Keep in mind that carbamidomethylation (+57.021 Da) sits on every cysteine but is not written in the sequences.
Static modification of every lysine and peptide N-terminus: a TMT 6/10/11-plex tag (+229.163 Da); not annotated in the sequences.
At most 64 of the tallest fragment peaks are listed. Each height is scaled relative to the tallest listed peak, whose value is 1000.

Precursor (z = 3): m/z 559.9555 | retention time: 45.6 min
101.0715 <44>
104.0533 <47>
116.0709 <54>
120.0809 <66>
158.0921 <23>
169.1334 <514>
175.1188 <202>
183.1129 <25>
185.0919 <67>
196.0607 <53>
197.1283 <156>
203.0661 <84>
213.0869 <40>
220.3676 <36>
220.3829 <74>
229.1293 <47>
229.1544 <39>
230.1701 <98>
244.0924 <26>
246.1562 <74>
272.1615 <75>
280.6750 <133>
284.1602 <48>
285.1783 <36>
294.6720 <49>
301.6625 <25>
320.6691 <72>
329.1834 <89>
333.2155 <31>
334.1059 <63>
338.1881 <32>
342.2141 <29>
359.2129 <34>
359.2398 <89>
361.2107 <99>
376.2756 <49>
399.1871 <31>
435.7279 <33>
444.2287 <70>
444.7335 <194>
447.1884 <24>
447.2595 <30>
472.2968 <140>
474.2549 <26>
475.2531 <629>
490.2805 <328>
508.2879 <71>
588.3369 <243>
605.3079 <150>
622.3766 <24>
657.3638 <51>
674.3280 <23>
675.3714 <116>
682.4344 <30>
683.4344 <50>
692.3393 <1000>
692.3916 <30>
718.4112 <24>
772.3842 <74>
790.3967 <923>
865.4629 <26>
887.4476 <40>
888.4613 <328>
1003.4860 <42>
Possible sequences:
1. MNISDPVSDMLAR	0.99
Modified residues: only the fixed ones | Formula: C67[13C]4H121N18[15N]O23S2 | Matched intensity: 80% | Backbone bonds with an ion: 12 of 12 | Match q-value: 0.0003 | Protein match: Small ribosomal subunit protein uS8 (rpsH, A0A6P1ZCN8) | Protein's organism: Oceanidesulfovibrio marinus | Order not shown by the fragments: none
Assigned peaks:
imm(M): 104.05
y1-NH3: 158.09
int. PV-CO: 169.13
y1: 175.12
int. DP-CO: 185.09
int. PV: 197.13
int. SD: 203.07
int. DP: 213.09
y2-NH3: 229.13
cleaved tag: 230.17
y2: 246.16
int. PVS: 284.16
a1: 333.22
int. SDM: 334.11
y3-NH3: 342.21
y3: 359.24
b1: 361.21
int. SDPV: 399.19
y8-H2O^2: 435.73
y8^2: 444.73
int. SDML: 447.19
a2: 447.26
b2: 475.25
y4: 490.28
b3: 588.34
y5: 605.31
b4-H2O: 657.36
y6-H2O: 674.33
b4: 675.37
y6: 692.34
b5-H2O: 772.38
b5: 790.40
b6: 887.45
y8: 888.46
y9: 1003.49

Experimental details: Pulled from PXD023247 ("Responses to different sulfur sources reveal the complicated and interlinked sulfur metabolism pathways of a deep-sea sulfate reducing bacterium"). Sample from Oceanidesulfovibrio marinus. Recorded for this sample: run type: fraction series; strain: CS1; material: cells. Peptides were produced with trypsin as the protease. Note that the data were acquired on Q Exactive Plus with HCD fragmentation.